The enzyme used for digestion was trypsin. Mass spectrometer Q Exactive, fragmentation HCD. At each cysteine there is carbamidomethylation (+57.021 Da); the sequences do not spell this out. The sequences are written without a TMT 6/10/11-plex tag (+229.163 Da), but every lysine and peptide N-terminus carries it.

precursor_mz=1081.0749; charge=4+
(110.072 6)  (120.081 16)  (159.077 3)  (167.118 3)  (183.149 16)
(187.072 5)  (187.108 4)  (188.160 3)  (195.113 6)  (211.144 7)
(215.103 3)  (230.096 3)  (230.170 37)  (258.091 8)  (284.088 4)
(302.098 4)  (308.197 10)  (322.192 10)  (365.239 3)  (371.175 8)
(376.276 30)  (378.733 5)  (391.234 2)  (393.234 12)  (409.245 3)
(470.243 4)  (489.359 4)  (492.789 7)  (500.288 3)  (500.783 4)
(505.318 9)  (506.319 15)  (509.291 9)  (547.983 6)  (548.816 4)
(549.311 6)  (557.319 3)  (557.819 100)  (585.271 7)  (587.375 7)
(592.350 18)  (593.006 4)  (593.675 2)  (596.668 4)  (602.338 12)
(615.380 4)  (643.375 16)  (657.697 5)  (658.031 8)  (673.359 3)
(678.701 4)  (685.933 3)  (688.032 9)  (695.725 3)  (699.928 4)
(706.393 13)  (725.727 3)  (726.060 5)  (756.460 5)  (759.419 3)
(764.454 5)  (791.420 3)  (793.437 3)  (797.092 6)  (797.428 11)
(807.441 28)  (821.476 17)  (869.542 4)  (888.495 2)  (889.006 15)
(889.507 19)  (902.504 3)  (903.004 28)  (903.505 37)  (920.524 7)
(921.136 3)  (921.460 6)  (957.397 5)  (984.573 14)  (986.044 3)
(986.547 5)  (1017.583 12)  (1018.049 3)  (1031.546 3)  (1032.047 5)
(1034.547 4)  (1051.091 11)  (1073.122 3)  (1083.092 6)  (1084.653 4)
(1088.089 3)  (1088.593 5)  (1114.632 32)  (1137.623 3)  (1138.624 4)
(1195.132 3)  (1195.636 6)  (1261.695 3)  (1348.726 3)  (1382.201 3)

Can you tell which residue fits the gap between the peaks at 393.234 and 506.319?
Gap of 113.085 observed, consistent with residue mass 113.084 for leucine or isoleucine (L/I).

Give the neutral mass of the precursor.
4320.270 Da, from (m/z − 1.00728) × 4.

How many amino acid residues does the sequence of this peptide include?
Its length is 32 residues.

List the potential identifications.
YLHLLDGKENYPCLVDAEGDVISFPPITNSEK 99%

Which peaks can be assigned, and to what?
{"376.28": "y1", "505.32": "y2", "592.35": "y3", "706.39": "y4", "807.44": "y5", "920.52": "y6", "1017.58": "y7", "509.29": "y7²⁺", "1114.63": "y8", "557.82": "y8²⁺", "1261.70": "y9", "1348.73": "y10", "393.23": "b1", "506.32": "b2", "643.38": "b3", "322.19": "b3²⁺", "756.46": "b4", "378.73": "b4²⁺", "869.54": "b5", "984.57": "b6", "492.79": "b6²⁺", "699.93": "b8²⁺", "764.45": "b9²⁺", "821.48": "b10²⁺", "547.98": "b10³⁺", "903.00": "b11²⁺", "602.34": "b11³⁺", "1031.55": "b13²⁺", "688.03": "b13³⁺", "1088.09": "b14²⁺", "725.73": "b14³⁺", "1137.62": "b15²⁺", "1195.13": "b16²⁺", "797.09": "b16³⁺", "921.14": "b20³⁺", "903.51": "y6-NH3", "500.29": "y7-H2O²⁺", "500.78": "y7-NH3²⁺", "548.82": "y8-H2O²⁺", "549.31": "y8-NH3²⁺", "365.24": "a1", "615.38": "a3", "159.08": "internal DA-CO", "167.12": "internal PP-CO", "183.15": "internal PI-CO", "187.07": "internal DA", "187.11": "internal VD-CO", "195.11": "internal PP", "211.14": "internal PI", "215.10": "internal VD", "230.10": "internal PC-CO", "258.09": "internal PC", "284.09": "internal EGD-H2O", "302.10": "internal EGD", "308.20": "internal PPI", "371.18": "internal PCL", "409.25": "internal PPIT", "470.24": "internal PCLV", "585.27": "internal PCLVD", "110.07": "imm. H", "120.08": "imm. F", "230.17": "whole tag", "726.06": "b14³⁺ isotope", "797.43": "b16³⁺ isotope", "1032.05": "b13²⁺ isotope", "1088.59": "b14²⁺ isotope", "1195.64": "b16²⁺ isotope"}

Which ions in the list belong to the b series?
b1, b2, b3, b4, b5, b6, b8, b9, b10, b11, b13, b14, b15, b16 and b20.

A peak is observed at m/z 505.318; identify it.
What appears at m/z 505.318 is y2, namely the last 2 residues (EK), charge 1+.